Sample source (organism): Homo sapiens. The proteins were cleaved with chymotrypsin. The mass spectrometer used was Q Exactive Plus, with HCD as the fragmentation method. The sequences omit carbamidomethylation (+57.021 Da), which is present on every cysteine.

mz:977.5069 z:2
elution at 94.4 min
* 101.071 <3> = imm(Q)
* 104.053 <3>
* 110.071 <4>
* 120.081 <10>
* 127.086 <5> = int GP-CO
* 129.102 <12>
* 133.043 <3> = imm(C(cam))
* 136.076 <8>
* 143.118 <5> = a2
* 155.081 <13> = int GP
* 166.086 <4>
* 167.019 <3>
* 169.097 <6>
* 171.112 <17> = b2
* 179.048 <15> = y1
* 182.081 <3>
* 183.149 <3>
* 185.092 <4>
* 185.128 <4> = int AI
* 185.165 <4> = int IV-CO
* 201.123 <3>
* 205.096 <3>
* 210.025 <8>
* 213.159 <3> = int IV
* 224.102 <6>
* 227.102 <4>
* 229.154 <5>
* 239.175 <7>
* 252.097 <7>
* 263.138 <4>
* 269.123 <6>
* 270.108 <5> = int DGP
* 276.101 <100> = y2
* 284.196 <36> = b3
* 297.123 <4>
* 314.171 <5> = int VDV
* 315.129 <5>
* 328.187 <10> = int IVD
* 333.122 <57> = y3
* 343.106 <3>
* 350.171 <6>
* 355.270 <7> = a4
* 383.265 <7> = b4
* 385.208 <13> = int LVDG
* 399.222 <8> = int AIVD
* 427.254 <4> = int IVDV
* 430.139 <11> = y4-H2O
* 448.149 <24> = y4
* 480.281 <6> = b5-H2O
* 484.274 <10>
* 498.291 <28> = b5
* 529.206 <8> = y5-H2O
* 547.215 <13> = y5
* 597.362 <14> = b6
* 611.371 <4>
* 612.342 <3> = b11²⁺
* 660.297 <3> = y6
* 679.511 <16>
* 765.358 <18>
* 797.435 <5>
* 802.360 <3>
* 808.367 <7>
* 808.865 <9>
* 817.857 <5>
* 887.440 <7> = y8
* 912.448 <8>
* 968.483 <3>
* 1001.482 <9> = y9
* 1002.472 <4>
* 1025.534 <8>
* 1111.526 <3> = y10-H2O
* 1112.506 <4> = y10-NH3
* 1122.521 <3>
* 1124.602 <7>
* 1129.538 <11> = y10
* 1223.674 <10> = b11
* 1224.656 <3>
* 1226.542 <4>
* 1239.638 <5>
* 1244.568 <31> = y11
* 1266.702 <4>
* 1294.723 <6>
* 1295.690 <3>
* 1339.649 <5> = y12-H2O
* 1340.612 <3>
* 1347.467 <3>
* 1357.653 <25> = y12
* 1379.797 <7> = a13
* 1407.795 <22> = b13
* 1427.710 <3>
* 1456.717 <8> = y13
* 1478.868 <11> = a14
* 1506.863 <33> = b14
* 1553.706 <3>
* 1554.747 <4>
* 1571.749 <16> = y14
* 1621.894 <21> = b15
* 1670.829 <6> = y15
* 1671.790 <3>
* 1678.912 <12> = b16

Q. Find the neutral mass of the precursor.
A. 1952.999 Da, found by subtracting 1.00728 from the m/z and multiplying the difference by 2.

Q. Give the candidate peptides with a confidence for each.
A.
1. VAIVDVIDQNRALVDGPC, confident

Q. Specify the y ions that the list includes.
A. y1, y2, y3, y4, y5, y6, y8, y9, y10, y11, y12, y13, y14 and y15.

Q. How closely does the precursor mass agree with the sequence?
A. Calculation gives m/z 977.5068, hence an error of +0.1 ppm.

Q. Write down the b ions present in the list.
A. b2, b3, b4, b5, b6, b11, b13, b14, b15 and b16.